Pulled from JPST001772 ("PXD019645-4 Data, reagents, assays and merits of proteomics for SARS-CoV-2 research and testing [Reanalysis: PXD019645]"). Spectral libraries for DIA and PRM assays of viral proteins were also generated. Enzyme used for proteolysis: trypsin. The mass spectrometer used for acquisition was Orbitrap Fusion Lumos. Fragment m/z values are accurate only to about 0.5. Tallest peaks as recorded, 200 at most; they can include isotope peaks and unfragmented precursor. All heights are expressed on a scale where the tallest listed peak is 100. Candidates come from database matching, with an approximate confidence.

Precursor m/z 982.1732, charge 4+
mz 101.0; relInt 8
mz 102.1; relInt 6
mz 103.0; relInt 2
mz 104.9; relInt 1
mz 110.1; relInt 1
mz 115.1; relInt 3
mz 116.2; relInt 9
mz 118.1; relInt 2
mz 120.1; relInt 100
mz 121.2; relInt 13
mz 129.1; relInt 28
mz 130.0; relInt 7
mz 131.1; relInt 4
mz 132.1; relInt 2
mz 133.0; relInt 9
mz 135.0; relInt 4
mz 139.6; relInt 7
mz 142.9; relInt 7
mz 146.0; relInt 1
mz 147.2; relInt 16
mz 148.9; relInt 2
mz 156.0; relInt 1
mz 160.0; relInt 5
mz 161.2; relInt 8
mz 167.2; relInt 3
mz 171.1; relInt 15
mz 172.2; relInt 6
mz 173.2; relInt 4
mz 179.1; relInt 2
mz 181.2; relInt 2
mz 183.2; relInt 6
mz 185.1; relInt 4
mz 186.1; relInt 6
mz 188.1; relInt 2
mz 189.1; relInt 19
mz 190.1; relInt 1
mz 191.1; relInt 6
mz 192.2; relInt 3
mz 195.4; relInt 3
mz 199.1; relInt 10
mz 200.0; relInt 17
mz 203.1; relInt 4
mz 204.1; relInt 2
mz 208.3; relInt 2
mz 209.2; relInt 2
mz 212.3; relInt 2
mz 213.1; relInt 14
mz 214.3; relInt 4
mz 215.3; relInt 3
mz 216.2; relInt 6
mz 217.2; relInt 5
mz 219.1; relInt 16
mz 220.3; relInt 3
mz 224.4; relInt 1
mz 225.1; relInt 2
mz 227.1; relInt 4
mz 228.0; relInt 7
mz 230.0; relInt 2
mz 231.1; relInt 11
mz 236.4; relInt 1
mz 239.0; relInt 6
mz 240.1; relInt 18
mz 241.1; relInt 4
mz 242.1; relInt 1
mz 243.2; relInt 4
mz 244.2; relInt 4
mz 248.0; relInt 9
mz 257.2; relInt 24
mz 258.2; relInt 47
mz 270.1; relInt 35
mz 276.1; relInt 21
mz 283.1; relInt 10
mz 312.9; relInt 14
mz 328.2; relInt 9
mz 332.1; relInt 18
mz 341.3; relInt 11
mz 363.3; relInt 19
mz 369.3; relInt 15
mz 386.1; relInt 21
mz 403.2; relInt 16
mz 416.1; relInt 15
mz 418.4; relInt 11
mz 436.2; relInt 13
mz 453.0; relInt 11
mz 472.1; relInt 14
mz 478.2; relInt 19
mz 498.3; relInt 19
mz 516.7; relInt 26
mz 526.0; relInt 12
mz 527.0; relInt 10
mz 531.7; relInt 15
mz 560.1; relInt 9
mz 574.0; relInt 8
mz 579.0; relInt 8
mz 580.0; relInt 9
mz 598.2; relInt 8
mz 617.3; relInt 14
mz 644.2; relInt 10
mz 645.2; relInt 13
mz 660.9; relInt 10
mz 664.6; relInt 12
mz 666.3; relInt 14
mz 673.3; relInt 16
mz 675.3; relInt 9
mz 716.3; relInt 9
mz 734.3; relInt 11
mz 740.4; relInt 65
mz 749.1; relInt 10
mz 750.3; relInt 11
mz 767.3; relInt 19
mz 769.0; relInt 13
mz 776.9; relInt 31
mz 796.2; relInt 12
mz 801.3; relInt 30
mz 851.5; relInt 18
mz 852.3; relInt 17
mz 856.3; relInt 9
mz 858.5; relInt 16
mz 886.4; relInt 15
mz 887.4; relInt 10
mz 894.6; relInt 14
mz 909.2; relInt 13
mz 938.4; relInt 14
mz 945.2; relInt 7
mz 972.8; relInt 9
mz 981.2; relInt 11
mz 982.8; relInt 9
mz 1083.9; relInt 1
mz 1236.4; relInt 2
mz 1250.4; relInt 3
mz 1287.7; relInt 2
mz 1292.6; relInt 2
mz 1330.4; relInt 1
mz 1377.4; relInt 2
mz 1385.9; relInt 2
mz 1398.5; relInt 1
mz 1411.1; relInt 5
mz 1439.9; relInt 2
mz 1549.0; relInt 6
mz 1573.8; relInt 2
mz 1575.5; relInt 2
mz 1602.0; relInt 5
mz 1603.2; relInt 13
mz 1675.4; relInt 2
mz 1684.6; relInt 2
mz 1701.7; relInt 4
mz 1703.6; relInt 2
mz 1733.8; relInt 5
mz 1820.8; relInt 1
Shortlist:
1. STSC[Carbamidomethyl]DDTPDGAGGAFAAQPEDC[Carbamidomethyl]DGEKREDLEQLQQK, probability 90%
Modifications: carbamidomethylation on C4 and carbamidomethylation on C22
Intensity explained: 24%
Measured neutral mass: 3924.664 Da
Stretches of unproven order: S1-T2, P8-D21, D23-D29, L30-L33
Identified fragments: 120.1: imm(F); 147.2: y(1); 161.2: a(2); 171.1: b(2)-H2O; 189.1: b(2); 257.2: y(2)-H2O; 258.2: y(2)-NH3 or b(3)-H2O; 276.1: b(3); 403.2: y(3); 436.2: b(4); 666.3: b(6); 767.3: b(7); 858.5: y(14)²⁺; 886.4: y(7); 887.4: y(7) isotope; 938.4: y(15)²⁺